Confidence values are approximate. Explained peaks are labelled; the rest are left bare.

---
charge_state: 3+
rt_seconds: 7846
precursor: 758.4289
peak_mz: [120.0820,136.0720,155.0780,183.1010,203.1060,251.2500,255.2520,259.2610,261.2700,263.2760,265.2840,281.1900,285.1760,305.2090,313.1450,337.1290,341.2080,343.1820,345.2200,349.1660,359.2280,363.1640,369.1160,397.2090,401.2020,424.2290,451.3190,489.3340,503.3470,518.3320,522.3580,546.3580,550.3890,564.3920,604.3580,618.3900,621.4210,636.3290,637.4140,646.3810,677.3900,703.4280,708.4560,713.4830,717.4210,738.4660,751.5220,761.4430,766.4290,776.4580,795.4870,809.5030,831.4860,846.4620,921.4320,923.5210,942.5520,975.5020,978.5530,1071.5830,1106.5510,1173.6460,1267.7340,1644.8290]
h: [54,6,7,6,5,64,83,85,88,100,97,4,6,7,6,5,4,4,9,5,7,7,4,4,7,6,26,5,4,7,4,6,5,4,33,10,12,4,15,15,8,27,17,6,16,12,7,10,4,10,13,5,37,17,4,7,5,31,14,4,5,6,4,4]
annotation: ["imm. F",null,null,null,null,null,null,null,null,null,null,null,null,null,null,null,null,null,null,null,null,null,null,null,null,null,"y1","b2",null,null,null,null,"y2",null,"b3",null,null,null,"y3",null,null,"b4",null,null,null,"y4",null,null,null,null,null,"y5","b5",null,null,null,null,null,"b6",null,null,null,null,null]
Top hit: (tmtpro)-ALDVQFLDSGNATSVK(tmtpro)
Est. probability: 99%
Modified residues: a TMTpro tag on the N-terminus and a TMTpro tag on K16
Mass error: +3.9 ppm
Share of listed intensity explained: 21%
Bond coverage: 10 of 15
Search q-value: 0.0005
Precursor neutral mass: 2272.265 Da

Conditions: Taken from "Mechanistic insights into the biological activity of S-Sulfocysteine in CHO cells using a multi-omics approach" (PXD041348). Organism(s): Cricetulus griseus. Protease for the digest: trypsin. Instrument of acquisition: timsTOF Pro.